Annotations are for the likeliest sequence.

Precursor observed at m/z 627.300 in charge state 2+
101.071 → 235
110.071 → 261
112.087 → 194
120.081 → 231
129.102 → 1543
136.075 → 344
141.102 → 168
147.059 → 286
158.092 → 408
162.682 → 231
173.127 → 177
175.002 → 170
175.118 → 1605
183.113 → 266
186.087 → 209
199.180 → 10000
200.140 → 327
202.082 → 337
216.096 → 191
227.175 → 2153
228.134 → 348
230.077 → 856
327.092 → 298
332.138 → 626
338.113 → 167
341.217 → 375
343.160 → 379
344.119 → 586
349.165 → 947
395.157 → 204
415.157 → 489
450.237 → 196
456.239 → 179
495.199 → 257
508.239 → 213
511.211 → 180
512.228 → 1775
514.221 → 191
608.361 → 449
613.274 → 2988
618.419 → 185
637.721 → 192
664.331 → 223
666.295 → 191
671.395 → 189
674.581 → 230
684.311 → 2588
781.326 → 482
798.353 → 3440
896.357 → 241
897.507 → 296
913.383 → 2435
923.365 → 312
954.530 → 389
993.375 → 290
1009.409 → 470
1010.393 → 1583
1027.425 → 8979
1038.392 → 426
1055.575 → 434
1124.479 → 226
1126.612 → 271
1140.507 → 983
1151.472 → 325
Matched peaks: 175.12 (y_1 +R), 349.17 (y_2 +C[+71.0371]), 512.23 (y_3 +Y), 613.27 (y_4 +T), 684.31 (y_5 +A), 798.35 (y_6 +N), 913.38 (y_7 +D), 1027.43 (y_8 +N), 514.22 (y_8(2+)), 1140.51 (y_9 +I), 227.18 (b_2 +II), 341.22 (b_3 +N), 456.24 (b_4 +D), 158.09 (y_1-NH3), 332.14 (y_2-NH3), 495.20 (y_3-NH3), 666.30 (y_5-H2O), 781.33 (y_6-NH3), 896.36 (y_7-NH3), 1009.41 (y_8-H2O), 1010.39 (y_8-NH3), 199.18 (a_2), 186.09 (int(NA)), 200.14 (int(IN-CO)), 202.08 (int(ND-CO)), 228.13 (int(IN)), 230.08 (int(ND)), 338.11 (int(YC[+71.0371])), 343.16 (int(IND)), 344.12 (int(NDN)), 415.16 (int(NDNA)), 112.09 (Imm-R-NH3), 136.08 (Imm-Y)
Candidate: IINDNATYC[+71.0371]R
Conf.: 90%
Elemental formula: C52H84N16O18S | Monoisotopic mass: 1252.5870 Da | Explained intensity: 84% | Stretches of unproven order: none

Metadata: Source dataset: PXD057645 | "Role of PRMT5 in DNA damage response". Organism of origin: Homo sapiens. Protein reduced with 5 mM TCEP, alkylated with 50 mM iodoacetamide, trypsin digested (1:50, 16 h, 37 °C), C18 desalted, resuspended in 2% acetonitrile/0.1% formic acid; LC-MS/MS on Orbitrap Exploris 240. Proteins were subjected to digestion with trypsin. Fragment spectra were generated by HCD and measured on Orbitrap Exploris 240.